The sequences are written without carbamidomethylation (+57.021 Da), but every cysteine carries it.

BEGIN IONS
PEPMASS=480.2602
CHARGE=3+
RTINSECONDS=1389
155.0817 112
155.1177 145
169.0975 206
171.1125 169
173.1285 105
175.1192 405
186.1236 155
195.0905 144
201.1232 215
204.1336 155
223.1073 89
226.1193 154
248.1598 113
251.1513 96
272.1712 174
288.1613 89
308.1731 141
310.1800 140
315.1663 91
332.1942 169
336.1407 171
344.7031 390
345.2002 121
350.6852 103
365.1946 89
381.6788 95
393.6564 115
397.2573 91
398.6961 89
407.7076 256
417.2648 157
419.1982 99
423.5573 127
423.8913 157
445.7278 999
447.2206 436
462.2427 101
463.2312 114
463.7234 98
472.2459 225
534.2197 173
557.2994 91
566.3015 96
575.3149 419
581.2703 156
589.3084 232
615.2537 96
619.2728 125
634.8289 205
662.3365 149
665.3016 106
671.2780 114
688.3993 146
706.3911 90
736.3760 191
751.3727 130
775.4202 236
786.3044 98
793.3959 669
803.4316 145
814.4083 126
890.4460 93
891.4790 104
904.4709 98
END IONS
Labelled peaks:
| m/z | ion |
|---|---|
| 204.13 | y2 |
| 332.19 | y3 |
| 447.22 | y4 |
| 575.31 | y5 |
| 288.16 | y5²⁺ |
| 688.40 | y6 |
| 344.70 | y6²⁺ |
| 803.43 | y7 |
| 904.47 | y8 |
| 566.30 | y11²⁺ |
| 634.83 | y12²⁺ |
| 423.56 | y12³⁺ |
| 171.11 | b1 |
| 308.17 | b2 |
| 365.19 | b3 |
| 751.37 | b7 |
| 186.12 | y2-H2O |
| 315.17 | y3-NH3 |
| 557.30 | y5-H2O |
| 419.20 | b4-NH3 |
| 423.89 | y12³⁺ isotope |
Peptide: [Acetyl]-KHGAVTDIKDQGK - strong, 90%
Modified residues: acetylation on the N-terminus
Calculated monoisotopic mass: 1437.7576 Da
Precursor neutral mass: 1437.759 Da
Order taken from the database: A4-V5, G12-K13

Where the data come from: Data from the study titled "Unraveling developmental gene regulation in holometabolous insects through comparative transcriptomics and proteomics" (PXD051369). Biological source: Bombyx mori. Sample conditions: material: whole animal; time: pupa, day 3 post-pupation; stage: pupa. The proteins had been digested by trypsin. Acquisition details: instrument Orbitrap Exploris 480, fragmentation HCD.